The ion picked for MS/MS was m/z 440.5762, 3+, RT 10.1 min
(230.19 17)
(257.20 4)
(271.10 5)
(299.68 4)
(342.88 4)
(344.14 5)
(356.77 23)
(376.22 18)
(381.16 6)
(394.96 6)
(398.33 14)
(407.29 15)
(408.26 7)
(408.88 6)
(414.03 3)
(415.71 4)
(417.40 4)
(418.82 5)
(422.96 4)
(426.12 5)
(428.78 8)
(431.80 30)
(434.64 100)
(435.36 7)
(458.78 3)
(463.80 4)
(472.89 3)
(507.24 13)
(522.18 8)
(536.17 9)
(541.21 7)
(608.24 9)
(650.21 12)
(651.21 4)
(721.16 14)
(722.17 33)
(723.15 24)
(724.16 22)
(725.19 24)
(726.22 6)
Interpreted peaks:
  271.10 b3++
  299.68 b4++
  356.77 b5++
  376.22 y1
  398.33 b6-H2O++
  407.29 b6++
  434.64 precursor-H2O+++
  458.78 y6++
  507.24 y2
  541.21 b3
  608.24 y3
  722.17 y4
Best hit: (tmt)-SSHGNTMK(tmt) (prob. 98%)
Mods: a TMT 6/10/11-plex tag on the N-terminus and a TMT 6/10/11-plex tag on K8
Chemical formula: C49[13C]8H96N14[15N]2O17S
Calculated monoisotopic mass: 1318.7069 Da
Measured neutral mass: 1318.707 Da

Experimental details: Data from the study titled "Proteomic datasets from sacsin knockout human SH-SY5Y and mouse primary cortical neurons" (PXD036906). The analysed material came from Mus musculus. Proteins were proteolysed with trypsin. The technique used to fragment the peptides was CID. Fragments were measured at unit resolution, so match them within 0.5 m/z.